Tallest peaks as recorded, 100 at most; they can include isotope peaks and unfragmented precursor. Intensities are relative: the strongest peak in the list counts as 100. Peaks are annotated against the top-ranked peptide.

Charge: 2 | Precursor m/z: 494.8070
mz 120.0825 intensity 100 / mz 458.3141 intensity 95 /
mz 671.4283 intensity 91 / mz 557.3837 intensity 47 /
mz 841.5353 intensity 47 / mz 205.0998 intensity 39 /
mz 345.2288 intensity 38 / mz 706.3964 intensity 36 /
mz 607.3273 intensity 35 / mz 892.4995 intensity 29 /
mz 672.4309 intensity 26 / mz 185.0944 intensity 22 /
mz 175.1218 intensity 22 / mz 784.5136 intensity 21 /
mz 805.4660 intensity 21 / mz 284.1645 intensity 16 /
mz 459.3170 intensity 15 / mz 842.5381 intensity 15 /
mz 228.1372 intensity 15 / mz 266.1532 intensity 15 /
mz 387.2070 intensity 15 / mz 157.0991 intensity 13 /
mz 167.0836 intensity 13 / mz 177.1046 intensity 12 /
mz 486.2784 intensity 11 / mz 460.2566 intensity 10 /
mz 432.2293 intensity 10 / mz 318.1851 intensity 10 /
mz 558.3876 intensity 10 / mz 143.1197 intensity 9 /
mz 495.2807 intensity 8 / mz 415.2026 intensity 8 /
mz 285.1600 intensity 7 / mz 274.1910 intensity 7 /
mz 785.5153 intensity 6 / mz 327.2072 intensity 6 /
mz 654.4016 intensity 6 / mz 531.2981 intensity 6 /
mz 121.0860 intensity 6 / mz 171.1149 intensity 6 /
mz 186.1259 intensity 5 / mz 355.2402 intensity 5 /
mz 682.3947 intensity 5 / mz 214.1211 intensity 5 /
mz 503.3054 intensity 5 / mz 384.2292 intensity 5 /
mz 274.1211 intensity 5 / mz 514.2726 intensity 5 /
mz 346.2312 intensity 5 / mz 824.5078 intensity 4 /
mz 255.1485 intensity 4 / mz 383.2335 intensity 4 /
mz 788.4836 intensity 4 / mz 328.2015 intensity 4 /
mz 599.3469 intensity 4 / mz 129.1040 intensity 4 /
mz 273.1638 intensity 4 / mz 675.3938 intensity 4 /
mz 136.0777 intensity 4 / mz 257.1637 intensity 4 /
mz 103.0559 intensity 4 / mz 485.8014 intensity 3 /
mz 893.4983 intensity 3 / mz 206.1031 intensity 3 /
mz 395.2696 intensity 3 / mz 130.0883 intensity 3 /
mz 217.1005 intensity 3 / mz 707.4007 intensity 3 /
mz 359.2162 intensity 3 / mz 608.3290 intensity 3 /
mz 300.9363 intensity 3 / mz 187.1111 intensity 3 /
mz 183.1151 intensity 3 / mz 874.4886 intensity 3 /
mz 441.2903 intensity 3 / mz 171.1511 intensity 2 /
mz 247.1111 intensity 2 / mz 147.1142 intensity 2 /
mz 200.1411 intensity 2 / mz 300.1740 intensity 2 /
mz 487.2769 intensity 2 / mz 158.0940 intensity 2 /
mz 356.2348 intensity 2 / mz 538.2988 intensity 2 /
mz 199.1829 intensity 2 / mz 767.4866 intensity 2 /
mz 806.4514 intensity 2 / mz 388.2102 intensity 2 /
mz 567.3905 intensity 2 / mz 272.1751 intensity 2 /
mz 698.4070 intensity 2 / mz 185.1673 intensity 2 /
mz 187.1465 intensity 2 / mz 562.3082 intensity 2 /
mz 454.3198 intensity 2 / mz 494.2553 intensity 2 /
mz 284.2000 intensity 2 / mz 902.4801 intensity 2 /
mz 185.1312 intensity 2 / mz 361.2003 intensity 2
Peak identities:
175.12	y1 +R
274.19	y2 +V
345.23	y3 +A
458.31	y4 +I
557.38	y5 +V
671.43	y6 +N
784.51	y7 +L
841.54	y8 +G
205.10	b2 +FG
318.19	b3 +L
432.23	b4 +N
531.30	b5 +V
158.09	y1-NH3
257.16	y2-NH3
328.20	y3-NH3
441.29	y4-NH3
654.40	y6-NH3
767.49	y7-NH3
824.51	y8-NH3
300.17	b3-H2O
415.20	b4-NH3
514.27	b5-NH3
177.10	a2
503.31	a5
485.80	precursor-H2O 2+
143.12	internal GL-CO
171.11	internal GL
185.13	internal IA
186.13	internal NV-CO
200.14	internal LN-CO
214.12	internal NV
228.14	internal LN
284.20	internal VIA
285.16	internal GLN
327.21	internal LNV
384.23	internal GLNV
120.08	imm(F)
121.09	imm(F) iso1
206.10	b2 iso1
346.23	y3 iso1
459.32	y4 iso1
558.39	y5 iso1
672.43	y6 iso1
785.52	y7 iso1
842.54	y8 iso1
Likeliest peptide: FGLNVIAVR
Conf.: confident, 99%
Runners-up: none
Molecular formula: C46H77N13O11
Monoisotopic mass: 987.5866 Da
Mass error: +13.0 ppm
Intensity explained: 67%
Bond coverage: 8 of 8
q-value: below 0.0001
Order not fixed by the main ion series: none

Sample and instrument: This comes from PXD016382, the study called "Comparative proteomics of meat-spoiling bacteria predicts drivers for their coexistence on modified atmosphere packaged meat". The sample: material: bacterial cells; medium: meat simulation medium; time: exponential growth phase. Digestion protease: trypsin. How were the spectra acquired? On Q Exactive HF-X, using HCD.